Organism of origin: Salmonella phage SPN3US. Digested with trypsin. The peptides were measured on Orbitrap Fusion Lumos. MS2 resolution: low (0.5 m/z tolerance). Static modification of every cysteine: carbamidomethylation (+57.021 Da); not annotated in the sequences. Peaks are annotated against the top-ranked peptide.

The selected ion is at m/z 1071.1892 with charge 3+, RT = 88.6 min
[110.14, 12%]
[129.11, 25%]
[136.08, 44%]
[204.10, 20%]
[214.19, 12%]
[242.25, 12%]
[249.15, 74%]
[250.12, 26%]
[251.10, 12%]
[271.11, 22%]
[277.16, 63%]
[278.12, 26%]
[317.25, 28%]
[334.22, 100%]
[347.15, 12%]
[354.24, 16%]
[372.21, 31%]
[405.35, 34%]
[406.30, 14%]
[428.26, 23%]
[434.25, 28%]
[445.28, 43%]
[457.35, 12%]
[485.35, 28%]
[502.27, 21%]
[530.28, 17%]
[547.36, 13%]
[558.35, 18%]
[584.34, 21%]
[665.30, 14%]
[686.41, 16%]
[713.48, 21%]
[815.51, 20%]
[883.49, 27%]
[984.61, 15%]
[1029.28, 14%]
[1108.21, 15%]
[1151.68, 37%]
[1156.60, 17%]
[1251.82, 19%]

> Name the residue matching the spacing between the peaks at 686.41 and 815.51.
The residue mass of glutamate (E) is 129.04, which matches the gap of 129.10.

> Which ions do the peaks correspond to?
[(204.10, "y2 +GK"), (317.25, "y3 +L"), (445.28, "y4 +Q"), (558.35, "y5 +I"), (686.41, "y6 +Q"), (815.51, "y7 +E"), (1156.60, "y11"), (1029.28, "y19++"), (1108.21, "y21++ +SA"), (1151.68, "y22++ +S"), (1251.82, "y24++ +SI"), (277.16, "b2 +IY"), (334.22, "b3 +G"), (547.36, "b5 +VN"), (129.11, "y1-H2O"), (428.26, "y4-NH3"), (530.28, "b5-NH3"), (249.15, "a2"), (110.14, "immonium H"), (136.08, "immonium Y")]

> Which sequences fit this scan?
IYGVNYSISSACATSAHCIGNAVEQIQLGK, 99%

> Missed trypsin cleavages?
Missed cleavages: none.